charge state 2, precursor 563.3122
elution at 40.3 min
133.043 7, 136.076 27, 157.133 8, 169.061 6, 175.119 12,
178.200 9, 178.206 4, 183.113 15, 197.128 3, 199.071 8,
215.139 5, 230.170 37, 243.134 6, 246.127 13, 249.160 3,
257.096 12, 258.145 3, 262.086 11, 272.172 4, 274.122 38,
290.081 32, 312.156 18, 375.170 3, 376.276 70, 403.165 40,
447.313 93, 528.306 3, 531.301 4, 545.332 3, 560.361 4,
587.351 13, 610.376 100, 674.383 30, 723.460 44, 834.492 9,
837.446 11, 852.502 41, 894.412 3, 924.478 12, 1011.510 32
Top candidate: LC[Carbamidomethyl]ELYAK[TMT6plex]
Est. probability: 0.98
Lower-ranked matches: none found
Mods: carbamidomethylation on C2 and a TMT 6/10/11-plex tag on K7
Monoisotopic mass: 1124.6103 Da
Error: -0.4 ppm
Matched intensity: 72%
Backbone bonds with an ion: 5 of 6
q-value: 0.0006
Measured neutral mass: 1124.610 Da
Order not shown by the fragments: L1-C2
Assigned peaks: y1+ = 376.276, y2+ = 447.313, y3+ = 610.376, y4+ = 723.460, y5+ = 852.502, b2+ = 274.122, b3+ = 403.165, y5-H2O+ = 834.492, a2+ = 246.127, a3+ = 375.170, int EL-CO = 215.139, int EL = 243.134, int C[Carbamidomethyl]E-CO = 262.086, int C[Carbamidomethyl]E = 290.081, Imm-C(cam) = 133.043, Imm-Y = 136.076, tag ion = 230.170

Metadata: Material from Mus musculus was analysed. Sample conditions: run type: fraction series; material: liver; genotype: Hlcs floxed; time: 24 h fasted; tmt mix: eGFP-injected control and iCre-injected Hlcs liver knockout; fraction: 16. Proteolysis was carried out with trypsin. The measurements used Orbitrap Fusion Lumos as the mass spectrometer and HCD for fragmentation.